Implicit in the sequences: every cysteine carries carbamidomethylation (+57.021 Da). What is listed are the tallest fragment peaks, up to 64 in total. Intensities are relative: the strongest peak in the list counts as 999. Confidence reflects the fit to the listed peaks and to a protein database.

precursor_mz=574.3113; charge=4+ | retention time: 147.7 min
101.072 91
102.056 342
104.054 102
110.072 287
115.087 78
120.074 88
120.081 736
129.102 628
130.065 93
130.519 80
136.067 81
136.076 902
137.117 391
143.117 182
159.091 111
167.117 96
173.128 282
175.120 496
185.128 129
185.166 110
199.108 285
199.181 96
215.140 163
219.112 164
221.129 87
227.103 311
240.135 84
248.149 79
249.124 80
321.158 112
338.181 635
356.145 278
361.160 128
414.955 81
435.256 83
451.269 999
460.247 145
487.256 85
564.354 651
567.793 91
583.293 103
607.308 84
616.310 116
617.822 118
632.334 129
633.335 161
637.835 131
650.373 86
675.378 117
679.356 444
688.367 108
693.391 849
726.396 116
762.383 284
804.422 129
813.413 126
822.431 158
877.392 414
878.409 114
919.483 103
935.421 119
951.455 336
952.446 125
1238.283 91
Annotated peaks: 102.056 is imm(E), 120.081 is imm(F), 136.076 is imm(Y), 175.120 is y1, 199.108 is internal-TP, 215.140 is internal-LT, 221.129 is a2, 227.103 is internal-PE, 249.124 is b2, 321.158 is y2-NH3, 338.181 is y2, 356.145 is internal-PEE, 451.269 is y3, 460.247 is y7^2, 564.354 is y4, 616.310 is b5-NH3, 633.335 is b5, 637.835 is b11^2, 675.378 is y5-H2O, 679.356 is b12-H2O^2, 688.367 is b12^2, 693.391 is y5, 762.383 is b6, 804.422 is y6-H2O, 822.431 is y6, 877.392 is b7, 919.483 is y7
Candidates:
1. TFRLDEDGKVLTPEELLYR - 90%
Precursor error: +9.0 ppm
Matched intensity: 64%
Protein match: Small G protein signaling modulator 3 (SGSM3, Q96HU1)
Measured neutral mass: 2293.216 Da
Order not fixed by the main ion series: T1-F2, R3-D5, G8-L11

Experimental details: This sample is of Homo sapiens origin. Sample conditions: material: FFPE prostate tissue; extract: whole cell protein extract; method: super-SILAC spike-in, SAX fractionation, Q Exactive. Digestion: trypsin. The experiment used HCD for fragmentation.